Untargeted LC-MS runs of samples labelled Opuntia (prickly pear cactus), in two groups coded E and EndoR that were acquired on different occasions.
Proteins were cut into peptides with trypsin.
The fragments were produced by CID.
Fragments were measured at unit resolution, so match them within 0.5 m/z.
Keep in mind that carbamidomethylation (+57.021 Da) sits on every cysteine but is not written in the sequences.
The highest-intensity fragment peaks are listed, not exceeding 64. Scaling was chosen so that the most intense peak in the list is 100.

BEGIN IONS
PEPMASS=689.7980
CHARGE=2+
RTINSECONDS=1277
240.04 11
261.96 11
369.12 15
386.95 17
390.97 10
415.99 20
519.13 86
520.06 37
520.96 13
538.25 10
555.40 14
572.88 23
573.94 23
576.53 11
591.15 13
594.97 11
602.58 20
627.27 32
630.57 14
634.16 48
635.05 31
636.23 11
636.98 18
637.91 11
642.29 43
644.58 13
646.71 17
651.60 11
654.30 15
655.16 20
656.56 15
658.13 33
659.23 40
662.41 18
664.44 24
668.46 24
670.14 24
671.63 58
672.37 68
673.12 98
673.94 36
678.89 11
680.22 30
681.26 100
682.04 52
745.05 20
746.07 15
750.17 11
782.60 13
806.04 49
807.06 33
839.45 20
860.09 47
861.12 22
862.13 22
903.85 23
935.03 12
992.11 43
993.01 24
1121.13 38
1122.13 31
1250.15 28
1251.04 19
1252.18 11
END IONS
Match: KEEGEGDDAWSR
Estimated probability: 99%
Not ruled out: none
Chemical formula: C56H83N17O24
Monoisotopic mass: 1377.5797 Da
Mass error: +1.3 ppm
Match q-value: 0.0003
Precursor neutral mass: 1377.581 Da
Order not shown by the fragments: G6-D7, A9-W10, S11-R12
Matched peaks: y2+ +SR 261.96; y4+ +AW 519.13; y5+ +D 634.16; y7+ +GD 806.04; y8+ +E 935.03; y9+ +G 992.11; y10+ +E 1121.13; y11+ +E 1250.15; b3+ +KEE 386.95; b5+ +GE 572.88; b7+ +GD 745.05; b8+ +D 860.09; b2-H2O+ 240.04; a4+ 415.99; y4+ 13C 520.06; b8+ 13C 861.12; y9+ 13C 993.01; y10+ 13C 1122.13; y11+ 13C 1251.04